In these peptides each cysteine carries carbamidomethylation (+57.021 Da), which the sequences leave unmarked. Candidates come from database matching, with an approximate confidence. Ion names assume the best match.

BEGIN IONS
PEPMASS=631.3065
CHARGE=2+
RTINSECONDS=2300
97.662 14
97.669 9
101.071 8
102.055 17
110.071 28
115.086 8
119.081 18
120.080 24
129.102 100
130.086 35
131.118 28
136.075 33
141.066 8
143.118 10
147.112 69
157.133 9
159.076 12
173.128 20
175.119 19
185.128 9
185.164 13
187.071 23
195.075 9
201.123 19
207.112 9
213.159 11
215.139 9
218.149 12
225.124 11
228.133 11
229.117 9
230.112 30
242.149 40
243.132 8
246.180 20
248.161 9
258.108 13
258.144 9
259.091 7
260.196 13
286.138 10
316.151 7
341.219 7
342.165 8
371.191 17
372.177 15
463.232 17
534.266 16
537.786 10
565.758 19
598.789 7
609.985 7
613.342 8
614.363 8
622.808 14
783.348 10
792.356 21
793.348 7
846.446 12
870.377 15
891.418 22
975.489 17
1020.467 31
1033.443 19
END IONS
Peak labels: 147.112 -> y1 +K, 218.149 -> y2 +A, 463.232 -> y5 +GGM, 534.266 -> y6 +A, 792.356 -> y8 +EQ[Deamidated], 891.418 -> y9 +V, 1020.467 -> y10 +E, 242.149 -> b2 +IQ, 371.191 -> b3 +E, 129.102 -> y1-H2O, 130.086 -> y1-NH3, 201.123 -> y2-NH3, 565.758 -> y11-H2O 2+, 225.124 -> b2-NH3, 258.108 -> internal-Q[Deamidated]AG, 101.071 -> immonium Q, 102.055 -> immonium E
ID: IQEVEQ[Deamidated]AGGMAK
Reliability: secure
Alternatives: none in contention
PTMs: deamidation on Q6 | Explained intensity: 43% | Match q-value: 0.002 | Order taken from the database: I1-Q2, E5-Q6, G8-M10

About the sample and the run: Calculus (<10 mg) decalcified with EDTA (Tryps-IN protocol); EDTA supernatant and washed pellet fractions digested with trypsin and Lys-C, C18 StageTip cleanup; LC-MS/MS on Orbitrap Q Exactive Plus. Recorded for this sample: organism: Homo sapiens; material: dental calculus (archaeological). Digestion enzyme: trypsin. The fragmentation method was HCD, and the measurements were made on Q Exactive Plus.